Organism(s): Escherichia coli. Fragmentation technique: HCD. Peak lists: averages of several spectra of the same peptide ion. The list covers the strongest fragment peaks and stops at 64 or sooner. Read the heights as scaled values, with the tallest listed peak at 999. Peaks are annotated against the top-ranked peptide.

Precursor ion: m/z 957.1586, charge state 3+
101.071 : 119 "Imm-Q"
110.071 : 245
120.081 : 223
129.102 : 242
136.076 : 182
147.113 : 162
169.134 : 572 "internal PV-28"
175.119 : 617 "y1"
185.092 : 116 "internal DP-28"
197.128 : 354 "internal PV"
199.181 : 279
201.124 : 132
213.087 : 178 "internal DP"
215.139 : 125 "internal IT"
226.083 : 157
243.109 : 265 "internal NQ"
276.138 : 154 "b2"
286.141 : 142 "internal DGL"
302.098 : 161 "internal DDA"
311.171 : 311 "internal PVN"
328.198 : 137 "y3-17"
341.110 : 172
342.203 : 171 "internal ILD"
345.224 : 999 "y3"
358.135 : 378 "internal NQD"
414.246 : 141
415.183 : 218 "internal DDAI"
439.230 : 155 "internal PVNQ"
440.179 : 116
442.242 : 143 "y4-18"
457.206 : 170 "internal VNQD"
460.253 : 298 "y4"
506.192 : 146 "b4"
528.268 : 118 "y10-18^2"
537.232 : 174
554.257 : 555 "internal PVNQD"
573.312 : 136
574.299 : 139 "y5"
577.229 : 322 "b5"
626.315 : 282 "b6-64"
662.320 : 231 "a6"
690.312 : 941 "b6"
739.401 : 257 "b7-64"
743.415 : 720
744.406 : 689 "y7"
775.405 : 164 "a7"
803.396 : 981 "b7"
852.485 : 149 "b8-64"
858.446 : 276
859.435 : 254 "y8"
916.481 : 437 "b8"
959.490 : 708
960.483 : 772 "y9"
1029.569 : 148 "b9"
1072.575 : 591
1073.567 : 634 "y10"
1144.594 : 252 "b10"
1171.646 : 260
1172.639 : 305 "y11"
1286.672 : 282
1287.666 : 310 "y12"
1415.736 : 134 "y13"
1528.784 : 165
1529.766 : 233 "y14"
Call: M(+15.99)KDDAIIILDPVNQDVITDGLNN(+0.98)GIR
Match confidence: 0.90
Next best: M(+15.99)KDDAIIILDPVN(+0.98)QDVITDGLNNGIR, probability 0.05
The peaks do not settle the modification site.
Modifications: oxidation on M1 and deamidation on N23 | Molecular formula: C122H205N33O44S | Monoisotopic mass: 2868.4539 Da | Intensity explained: 73% | Taxon: Escherichia coli